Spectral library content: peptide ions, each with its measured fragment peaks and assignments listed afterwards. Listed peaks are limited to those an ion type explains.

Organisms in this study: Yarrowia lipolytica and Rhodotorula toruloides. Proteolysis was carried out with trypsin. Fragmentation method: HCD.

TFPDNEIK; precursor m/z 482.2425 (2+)
715.3599=83 [y6] | 618.3138=5 [y5] | 503.2838=7 [y4] | 473.2395=12 [precursor-H2O 2+] |
456.1707=14 [int. PDNE] | 358.1832=43 [y6 2+] | 260.1967=5 [y2] | 249.1221=13 [b2] |
221.1273=100 [a2] | 147.1118=22 [y1] | 130.0858=5 [y1-NH3] | 129.1010=10 [y1-H2O] |
120.0798=16 [imm(F)]
Confidence in the match: 95%